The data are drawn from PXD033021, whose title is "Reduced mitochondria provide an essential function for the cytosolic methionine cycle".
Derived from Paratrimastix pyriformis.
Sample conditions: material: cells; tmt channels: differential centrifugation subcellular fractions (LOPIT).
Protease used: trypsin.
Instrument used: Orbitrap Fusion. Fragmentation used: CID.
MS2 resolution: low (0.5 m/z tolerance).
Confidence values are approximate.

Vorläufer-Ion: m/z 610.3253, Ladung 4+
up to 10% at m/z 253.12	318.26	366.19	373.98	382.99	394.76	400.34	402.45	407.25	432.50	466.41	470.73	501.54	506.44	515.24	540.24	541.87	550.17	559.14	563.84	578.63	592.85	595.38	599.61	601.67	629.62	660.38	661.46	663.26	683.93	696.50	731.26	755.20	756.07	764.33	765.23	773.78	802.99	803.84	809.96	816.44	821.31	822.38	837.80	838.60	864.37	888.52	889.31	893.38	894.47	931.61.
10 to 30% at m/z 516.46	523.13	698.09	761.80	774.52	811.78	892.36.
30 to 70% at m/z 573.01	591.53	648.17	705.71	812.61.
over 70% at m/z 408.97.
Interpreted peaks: y5²⁺ = 408.97, y11³⁺ = 516.46, y7²⁺ = 523.13, b2 = 550.17, b8²⁺ = 573.01, y8²⁺ = 591.53, b9²⁺ = 629.62, y9²⁺ = 648.17, b3 = 663.26, b10²⁺ = 698.09, y10²⁺ = 705.71, b4 = 764.33, b4 13C = 765.23, b12²⁺ = 811.78, y5 = 816.44, b5 = 821.31, b5 13C = 822.38, b6 = 892.36, b6 13C = 893.38, y6 = 931.61
Possible sequences: {"[TMT6plex]-C[Carbamidomethyl]C[Carbamidomethyl]ITGAHDLHIDVANK[TMT6plex]R": "almost certain"}
Matched intensity: 63%
Bonds covered: 11 of 16
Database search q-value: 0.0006
From protein: Pyruvate, phosphate dikinase (PPDK, A0SNX6)
Protein positions: 460-476
Protein's organism: Paratrimastix pyriformis
Precursor neutral mass: 2437.272 Da
Order taken from the database: C1-C2, V13-R17